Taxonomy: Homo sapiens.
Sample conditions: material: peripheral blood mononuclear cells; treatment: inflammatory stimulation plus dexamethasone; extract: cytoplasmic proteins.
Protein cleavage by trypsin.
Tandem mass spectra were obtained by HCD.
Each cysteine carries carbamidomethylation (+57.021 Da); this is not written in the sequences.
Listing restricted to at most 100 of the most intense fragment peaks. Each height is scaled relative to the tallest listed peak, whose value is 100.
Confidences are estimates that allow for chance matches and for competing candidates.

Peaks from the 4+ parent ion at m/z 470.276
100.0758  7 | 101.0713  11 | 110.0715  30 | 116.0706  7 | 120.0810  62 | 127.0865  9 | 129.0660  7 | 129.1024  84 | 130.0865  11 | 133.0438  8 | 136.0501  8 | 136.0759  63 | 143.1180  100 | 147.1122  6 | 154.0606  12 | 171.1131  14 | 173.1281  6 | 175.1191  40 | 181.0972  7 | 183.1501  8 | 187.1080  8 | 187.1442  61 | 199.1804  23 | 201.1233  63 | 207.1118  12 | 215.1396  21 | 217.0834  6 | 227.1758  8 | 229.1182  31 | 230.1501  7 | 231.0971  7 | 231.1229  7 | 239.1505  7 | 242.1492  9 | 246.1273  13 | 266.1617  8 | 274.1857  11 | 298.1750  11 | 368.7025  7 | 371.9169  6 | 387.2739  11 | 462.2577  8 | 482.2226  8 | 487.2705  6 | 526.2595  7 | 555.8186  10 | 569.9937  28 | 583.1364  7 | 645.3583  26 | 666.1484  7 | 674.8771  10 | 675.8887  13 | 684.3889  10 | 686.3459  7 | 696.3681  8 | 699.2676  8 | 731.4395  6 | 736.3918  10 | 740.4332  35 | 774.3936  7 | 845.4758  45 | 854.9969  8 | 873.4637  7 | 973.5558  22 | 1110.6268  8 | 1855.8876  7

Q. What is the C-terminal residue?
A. Arginine, written R.

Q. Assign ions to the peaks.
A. 175.1191 y1, 274.1857 y2, 387.2739 y3, 645.3583 y5, 845.4758 y7, 973.5558 y8, 1110.6268 y9, 555.8186 y9^2, 740.4332 y12^2, 569.9937 y14^3, 171.1131 b2, 674.8771 y11-18^2, 731.4395 y12-18^2, 143.1180 a2, 101.0713 Q immonium, 110.0715 H immonium

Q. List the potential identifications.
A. AVDLIQKHKSIEEIVR
Assignment confidence: secure
Lower-ranked matches: none

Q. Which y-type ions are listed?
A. y1, y2, y3, y5, y7, y8, y9, y12 and y14.

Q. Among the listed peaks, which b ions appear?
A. b2.